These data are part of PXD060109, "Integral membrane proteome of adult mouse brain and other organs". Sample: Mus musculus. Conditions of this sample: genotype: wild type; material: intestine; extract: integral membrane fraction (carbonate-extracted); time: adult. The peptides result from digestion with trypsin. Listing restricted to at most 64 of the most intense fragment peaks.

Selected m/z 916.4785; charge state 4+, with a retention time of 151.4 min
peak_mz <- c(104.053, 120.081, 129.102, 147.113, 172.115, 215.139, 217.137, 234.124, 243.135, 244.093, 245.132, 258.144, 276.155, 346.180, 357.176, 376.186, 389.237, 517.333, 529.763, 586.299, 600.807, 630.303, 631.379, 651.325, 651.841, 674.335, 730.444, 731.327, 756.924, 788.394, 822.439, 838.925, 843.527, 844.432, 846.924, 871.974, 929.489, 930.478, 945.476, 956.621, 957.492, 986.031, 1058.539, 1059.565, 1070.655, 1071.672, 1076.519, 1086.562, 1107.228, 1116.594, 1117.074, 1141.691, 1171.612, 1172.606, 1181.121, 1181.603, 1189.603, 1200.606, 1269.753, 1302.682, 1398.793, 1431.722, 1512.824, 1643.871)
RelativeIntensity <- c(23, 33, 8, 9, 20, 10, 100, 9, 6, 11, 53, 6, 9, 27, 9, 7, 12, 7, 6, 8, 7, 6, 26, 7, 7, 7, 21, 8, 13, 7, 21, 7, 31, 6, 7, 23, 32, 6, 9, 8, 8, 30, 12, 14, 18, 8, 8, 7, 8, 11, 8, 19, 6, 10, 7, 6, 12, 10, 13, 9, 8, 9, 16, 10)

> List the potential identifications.
MLTPTFHFTILENFLDVMNEQANILVNKLEK, 0.99

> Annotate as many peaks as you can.
104.053 is immonium M, 120.081 is immonium F, 129.102 is y1-H2O, 147.113 is y1, 215.139 is int. LT, 217.137 is a2, 243.135 is int. LE, 244.093 is int. EN, 245.132 is b2, 258.144 is y2-H2O, 276.155 is y2, 346.180 is b3, 357.176 is int. LEN, 376.186 is int. FLD, 389.237 is y3, 517.333 is y4, 529.763 is b9-H2O 2+, 586.299 is b10-H2O 2+, 630.303 is int. PTFHF, 631.379 is y5, 651.841 is b11 2+, 730.444 is y6, 756.924 is y13 2+, 822.439 is y14 2+, 843.527 is y7, 846.924 is b14 2+, 871.974 is y15 2+, 929.489 is y16 2+, 956.621 is y8, 986.031 is y17 2+, 1059.565 is y18 2+, 1070.655 is y9, 1076.519 is b9, 1116.594 is y19 2+, 1141.691 is y10, 1172.606 is y20-NH3 2+, 1181.121 is y20 2+, 1189.603 is b10, 1269.753 is y11, 1302.682 is b11, 1398.793 is y12, 1431.722 is b12, 1512.824 is y13, 1643.871 is y14

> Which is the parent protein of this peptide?
Cytochrome P450 4V2 (Cyp4v2, Q9DBW0), residues 149 to 179 (shared; other genes: 1).